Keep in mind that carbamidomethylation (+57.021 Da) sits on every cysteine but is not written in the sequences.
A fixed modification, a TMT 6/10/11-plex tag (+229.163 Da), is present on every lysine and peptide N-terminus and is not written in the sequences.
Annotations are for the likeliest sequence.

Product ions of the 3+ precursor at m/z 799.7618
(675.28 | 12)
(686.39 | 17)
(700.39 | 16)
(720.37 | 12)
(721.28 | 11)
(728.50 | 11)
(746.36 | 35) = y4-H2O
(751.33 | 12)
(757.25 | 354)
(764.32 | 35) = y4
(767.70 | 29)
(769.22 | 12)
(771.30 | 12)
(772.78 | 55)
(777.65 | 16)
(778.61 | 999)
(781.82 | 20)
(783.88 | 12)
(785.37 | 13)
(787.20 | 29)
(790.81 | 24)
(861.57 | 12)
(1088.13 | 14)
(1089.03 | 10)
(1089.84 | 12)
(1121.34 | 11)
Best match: SGTGIAAM(ox)SVMRPEQIM(ox)K
Chance of being right: 30%
Not ruled out: SGTGIAAMSVM(ox)RPEQIM(ox)K - 25%
Observed mass: 2396.264 Da

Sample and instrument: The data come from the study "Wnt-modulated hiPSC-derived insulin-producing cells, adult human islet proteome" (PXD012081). The material is from Homo sapiens. The sample: run type: fraction series; material: hiPSC-derived pancreatic endocrine cells and adult pancreatic islets (mixed in TMT pool); extract: basic pH reversed-phase peptide fraction. The peptides result from digestion with trypsin. MS instrument: Orbitrap Fusion | fragmentation: CID. Fragment m/z values are accurate only to about 0.5.